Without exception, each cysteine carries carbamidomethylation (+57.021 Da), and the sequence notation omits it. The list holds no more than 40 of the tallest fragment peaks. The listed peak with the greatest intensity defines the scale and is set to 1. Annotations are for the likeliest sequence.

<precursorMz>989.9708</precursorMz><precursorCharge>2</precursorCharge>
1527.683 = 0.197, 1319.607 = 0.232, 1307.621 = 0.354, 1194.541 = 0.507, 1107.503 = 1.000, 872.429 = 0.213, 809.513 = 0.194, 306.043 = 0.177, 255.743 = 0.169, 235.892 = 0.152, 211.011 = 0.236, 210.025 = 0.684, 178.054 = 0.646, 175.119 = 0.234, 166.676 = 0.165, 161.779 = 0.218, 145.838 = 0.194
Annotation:
ion	m/z
y1	175.119
y9	1107.503
y10	1194.541
y11	1307.621
b8	872.429
ID: VKGEEELSPGPCVYVCR (90%)
Mods: only the fixed ones; Calculated mass: 1977.9288 Da; Precursor mass error: -0.9 ppm; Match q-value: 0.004; Protein: Uncharacterized protein (LtaPh_0200500, A0A640K7N5); Location: 215-231; Precursor neutral mass: 1977.927 Da; Order not fixed by the main ion series: V1-E6, P9-C16

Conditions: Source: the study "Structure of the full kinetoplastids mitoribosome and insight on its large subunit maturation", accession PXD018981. Organisms in this study: Leishmania tarentolae and Trypanosoma cruzi cruzi. Digest: trypsin. MS/MS on Q Exactive, fragmentation by HCD.